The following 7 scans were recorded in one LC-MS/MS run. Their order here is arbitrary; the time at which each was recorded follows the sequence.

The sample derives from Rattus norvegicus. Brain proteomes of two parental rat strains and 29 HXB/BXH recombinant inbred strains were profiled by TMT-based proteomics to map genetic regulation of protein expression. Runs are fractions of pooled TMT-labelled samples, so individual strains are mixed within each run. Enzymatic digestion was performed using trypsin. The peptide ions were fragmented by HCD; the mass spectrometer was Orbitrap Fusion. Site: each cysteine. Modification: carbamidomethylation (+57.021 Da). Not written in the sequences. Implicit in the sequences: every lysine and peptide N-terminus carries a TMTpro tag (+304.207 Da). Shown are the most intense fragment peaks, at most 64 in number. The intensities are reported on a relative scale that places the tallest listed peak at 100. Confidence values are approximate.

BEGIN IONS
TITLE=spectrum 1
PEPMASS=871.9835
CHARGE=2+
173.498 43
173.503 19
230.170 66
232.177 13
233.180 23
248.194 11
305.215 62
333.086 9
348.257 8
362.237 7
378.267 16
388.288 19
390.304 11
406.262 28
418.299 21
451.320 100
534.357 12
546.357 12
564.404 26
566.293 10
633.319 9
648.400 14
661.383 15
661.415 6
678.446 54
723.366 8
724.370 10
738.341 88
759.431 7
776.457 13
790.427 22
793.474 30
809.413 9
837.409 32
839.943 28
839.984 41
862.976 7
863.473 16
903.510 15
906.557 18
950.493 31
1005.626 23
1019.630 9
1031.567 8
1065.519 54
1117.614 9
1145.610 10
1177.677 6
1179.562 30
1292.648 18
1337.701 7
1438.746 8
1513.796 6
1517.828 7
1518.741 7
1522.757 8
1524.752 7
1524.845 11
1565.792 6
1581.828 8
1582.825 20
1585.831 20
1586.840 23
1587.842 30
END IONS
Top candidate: TCGDVLDNLK
Confidence: 0.99
Marked peaks: [(305.22, "cleaved tag"), (333.09, "int(CGD)"), (378.27, "a1+"), (406.26, "b1+"), (451.32, "y1+"), (564.40, "y2+"), (566.29, "b2+"), (661.42, "y3-NH3+"), (678.45, "y3+"), (738.34, "b4+"), (793.47, "y4+"), (809.41, "a5+"), (837.41, "b5+"), (862.98, "precursor-H2O++"), (863.47, "precursor-NH3++"), (906.56, "y5+"), (950.49, "b6+"), (1005.63, "y6+"), (1065.52, "b7+"), (1177.68, "y8+"), (1179.56, "b8+"), (1292.65, "b9+"), (1337.70, "y9+")]
Elution time: 62.9 minutes

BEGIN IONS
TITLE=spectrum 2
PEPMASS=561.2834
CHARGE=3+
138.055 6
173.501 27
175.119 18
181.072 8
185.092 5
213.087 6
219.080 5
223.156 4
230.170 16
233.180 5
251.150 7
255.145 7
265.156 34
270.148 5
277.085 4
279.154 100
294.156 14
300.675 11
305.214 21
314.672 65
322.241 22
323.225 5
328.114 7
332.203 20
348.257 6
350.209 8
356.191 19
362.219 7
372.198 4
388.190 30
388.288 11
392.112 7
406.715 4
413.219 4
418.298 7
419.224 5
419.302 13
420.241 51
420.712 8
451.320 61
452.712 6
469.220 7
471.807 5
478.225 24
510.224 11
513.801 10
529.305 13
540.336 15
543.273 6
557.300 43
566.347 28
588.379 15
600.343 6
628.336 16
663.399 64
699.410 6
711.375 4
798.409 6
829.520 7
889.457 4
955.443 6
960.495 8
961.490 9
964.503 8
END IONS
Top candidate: DHAM[+15.9949]EDPDK
Confidence: 0.99
Marked peaks: [(185.09, "int(DP-CO)"), (213.09, "int(DP)"), (219.08, "int(AM[+15.9949])"), (270.15, "b2-H2O++"), (277.09, "int(M[+15.9949]E)"), (279.15, "b2++"), (305.21, "cleaved tag"), (314.67, "b3++"), (328.11, "int(DPD)"), (332.20, "y3++"), (388.19, "b4++"), (392.11, "int(M[+15.9949]ED)"), (420.24, "b1+"), (451.32, "y1+"), (452.71, "b5++"), (510.22, "b6++"), (529.31, "a2+"), (557.30, "b2+"), (566.35, "y2+"), (600.34, "a3+"), (628.34, "b3+"), (663.40, "y3+"), (711.38, "b4-CH4SO+"), (889.46, "y5-H2O+"), (955.44, "b6-CH4SO+")]
Elution time: 19.5 minutes

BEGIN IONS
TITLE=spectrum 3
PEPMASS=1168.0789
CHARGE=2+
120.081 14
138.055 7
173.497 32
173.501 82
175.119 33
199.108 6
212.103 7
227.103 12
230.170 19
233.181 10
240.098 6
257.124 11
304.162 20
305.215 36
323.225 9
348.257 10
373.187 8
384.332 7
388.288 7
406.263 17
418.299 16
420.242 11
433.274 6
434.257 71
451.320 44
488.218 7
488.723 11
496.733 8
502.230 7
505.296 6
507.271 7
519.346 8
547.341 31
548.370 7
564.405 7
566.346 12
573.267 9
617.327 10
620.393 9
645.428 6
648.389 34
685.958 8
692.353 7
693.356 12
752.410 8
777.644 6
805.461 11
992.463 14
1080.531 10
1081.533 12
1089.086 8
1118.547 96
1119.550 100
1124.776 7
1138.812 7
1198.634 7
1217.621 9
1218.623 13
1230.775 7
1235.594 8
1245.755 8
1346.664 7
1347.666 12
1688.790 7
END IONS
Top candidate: EITPEDLDPFQEALEER
Confidence: 0.99
Marked peaks: [(120.08, "Imm-F"), (175.12, "y1+"), (304.16, "y2+"), (305.22, "cleaved tag"), (373.19, "int(PFQ)"), (406.26, "a1+"), (434.26, "b1+"), (502.23, "int(PFQE)"), (519.35, "a2+"), (547.34, "b2+"), (573.27, "int(PFQEA)"), (617.33, "y5+"), (620.39, "a3+"), (648.39, "b3+"), (1118.55, "y9+"), (1119.55, "y9+ iso1"), (1217.62, "b8+"), (1346.66, "y11+"), (1347.67, "y11+ iso1")]
Elution time: 93.3 minutes

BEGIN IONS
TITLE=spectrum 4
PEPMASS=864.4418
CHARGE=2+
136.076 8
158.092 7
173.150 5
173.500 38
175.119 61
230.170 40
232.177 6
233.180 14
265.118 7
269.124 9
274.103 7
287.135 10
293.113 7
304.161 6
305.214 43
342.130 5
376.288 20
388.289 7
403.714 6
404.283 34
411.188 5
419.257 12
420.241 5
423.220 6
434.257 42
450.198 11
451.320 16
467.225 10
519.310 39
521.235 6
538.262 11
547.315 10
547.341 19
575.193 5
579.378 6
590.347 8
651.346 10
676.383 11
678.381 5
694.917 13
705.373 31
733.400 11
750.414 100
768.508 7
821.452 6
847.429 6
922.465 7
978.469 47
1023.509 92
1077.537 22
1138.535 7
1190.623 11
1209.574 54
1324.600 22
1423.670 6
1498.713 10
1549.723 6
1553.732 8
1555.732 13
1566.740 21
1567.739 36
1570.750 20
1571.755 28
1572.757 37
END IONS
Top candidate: VDADTGDVLAYER
Confidence: 0.99
Marked peaks: [(136.08, "Imm-Y"), (158.09, "y1-NH3+"), (175.12, "y1+"), (265.12, "int(YE-CO)"), (274.10, "int(DTG)"), (287.14, "y2-NH3+"), (293.11, "int(YE)"), (304.16, "y2+"), (305.21, "cleaved tag"), (376.29, "a1+"), (404.28, "b1+"), (450.20, "y3-NH3+"), (467.23, "y3+"), (519.31, "b2+"), (521.24, "y4-NH3+"), (538.26, "y4+"), (590.35, "b3+"), (651.35, "y5+"), (705.37, "b4+"), (750.41, "y6+"), (847.43, "y7-H2O+"), (922.47, "y8+"), (978.47, "b7+"), (1023.51, "y9+"), (1077.54, "b8+"), (1138.54, "y10+"), (1190.62, "b9+"), (1209.57, "y11+"), (1324.60, "y12+")]
Elution time: 52.9 minutes

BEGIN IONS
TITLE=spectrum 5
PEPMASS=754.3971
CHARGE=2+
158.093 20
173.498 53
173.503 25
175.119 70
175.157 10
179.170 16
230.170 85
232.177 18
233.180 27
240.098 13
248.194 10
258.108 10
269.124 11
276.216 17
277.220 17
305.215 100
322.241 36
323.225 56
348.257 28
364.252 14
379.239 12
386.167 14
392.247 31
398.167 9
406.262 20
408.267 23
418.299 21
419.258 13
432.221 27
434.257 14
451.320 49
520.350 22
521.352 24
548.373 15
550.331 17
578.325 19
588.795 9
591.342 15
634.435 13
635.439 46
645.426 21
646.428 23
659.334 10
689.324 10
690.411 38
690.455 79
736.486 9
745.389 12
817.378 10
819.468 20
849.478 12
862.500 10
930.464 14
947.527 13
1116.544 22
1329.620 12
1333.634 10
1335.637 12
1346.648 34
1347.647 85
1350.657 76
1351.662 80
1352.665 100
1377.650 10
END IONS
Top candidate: SWLQQEQER
Confidence: 0.99
Marked peaks: [(158.09, "y1-NH3+"), (175.12, "y1+"), (305.22, "cleaved tag"), (364.25, "a1+"), (392.25, "b1+"), (432.22, "y3+"), (550.33, "a2+"), (578.33, "b2+"), (689.32, "y5+"), (745.39, "precursor-H2O++"), (817.38, "y6+"), (819.47, "b4+"), (930.46, "y7+"), (947.53, "b5+"), (1116.54, "y8+")]
Elution time: 36.9 minutes

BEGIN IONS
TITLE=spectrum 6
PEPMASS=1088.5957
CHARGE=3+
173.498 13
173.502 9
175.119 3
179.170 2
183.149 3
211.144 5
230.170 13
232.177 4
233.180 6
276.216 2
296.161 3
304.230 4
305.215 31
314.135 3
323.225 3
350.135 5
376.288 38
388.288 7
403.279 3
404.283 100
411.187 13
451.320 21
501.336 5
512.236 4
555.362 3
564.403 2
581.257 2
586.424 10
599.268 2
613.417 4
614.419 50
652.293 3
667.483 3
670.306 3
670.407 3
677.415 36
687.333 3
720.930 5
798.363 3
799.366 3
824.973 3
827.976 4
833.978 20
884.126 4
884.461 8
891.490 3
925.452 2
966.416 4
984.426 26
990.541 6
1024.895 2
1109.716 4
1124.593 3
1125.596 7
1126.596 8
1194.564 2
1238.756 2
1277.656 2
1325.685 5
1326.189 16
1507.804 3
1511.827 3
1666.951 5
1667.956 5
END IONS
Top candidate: VPLPPTDTSAQADPETTEKPEK
Confidence: 0.99
Marked peaks: [(183.15, "int(PL-CO)"), (211.14, "int(PL)"), (296.16, "int(PPT)"), (305.22, "cleaved tag"), (314.14, "int(PTD)"), (376.29, "a1+"), (404.28, "b1+"), (411.19, "int(PPTD)"), (451.32, "y1+"), (501.34, "b2+"), (512.24, "int(PPTDT)"), (555.36, "y4++"), (586.42, "a3+"), (599.27, "int(PPTDTS)"), (614.42, "b3+"), (670.41, "y6++"), (677.42, "y3+"), (720.93, "y7++"), (824.97, "y9-H2O++"), (833.98, "y9++"), (884.13, "y19+++"), (884.46, "y19+++ iso1"), (891.49, "y10++"), (990.54, "int(PETTEK)"), (1109.72, "y4+"), (1238.76, "y5+"), (1325.69, "y19++"), (1666.95, "y9+"), (1667.96, "y9+ iso1")]
Elution time: 59.0 minutes

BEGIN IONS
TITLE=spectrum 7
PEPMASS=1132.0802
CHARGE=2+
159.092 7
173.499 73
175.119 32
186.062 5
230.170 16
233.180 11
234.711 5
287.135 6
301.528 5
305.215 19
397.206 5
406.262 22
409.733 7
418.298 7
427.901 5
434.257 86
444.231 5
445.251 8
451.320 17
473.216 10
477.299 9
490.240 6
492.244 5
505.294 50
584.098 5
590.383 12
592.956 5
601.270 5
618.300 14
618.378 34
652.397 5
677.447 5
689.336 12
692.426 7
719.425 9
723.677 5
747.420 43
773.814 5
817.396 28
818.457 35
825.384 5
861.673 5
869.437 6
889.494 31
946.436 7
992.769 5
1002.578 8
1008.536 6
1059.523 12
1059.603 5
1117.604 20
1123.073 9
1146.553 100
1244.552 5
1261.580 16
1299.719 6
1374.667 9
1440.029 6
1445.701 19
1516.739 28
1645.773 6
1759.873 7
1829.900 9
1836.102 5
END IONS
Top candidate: EALEAALDSLEQAGAWER
Confidence: 0.99
Marked peaks: [(159.09, "Imm-W"), (175.12, "y1+"), (287.14, "y2-NH3+"), (305.22, "cleaved tag"), (406.26, "a1+"), (434.26, "b1+"), (473.22, "y3-NH3+"), (477.30, "a2+"), (490.24, "y3+"), (505.29, "b2+"), (590.38, "a3+"), (601.27, "y5-NH3+"), (618.30, "y5+"), (618.38, "b3+"), (689.34, "y6+"), (719.43, "a4+"), (747.42, "b4+"), (817.40, "y7+"), (818.46, "b5+"), (889.49, "b6+"), (946.44, "y8+"), (1002.58, "b7+"), (1059.52, "y9+"), (1117.60, "b8+"), (1123.07, "precursor-H2O++"), (1146.55, "y10+"), (1244.55, "y11-NH3+"), (1261.58, "y11+"), (1299.72, "b10-H2O+"), (1374.67, "y12+"), (1445.70, "y13+"), (1516.74, "y14+"), (1645.77, "y15+"), (1829.90, "y17+")]
Elution time: 98.2 minutes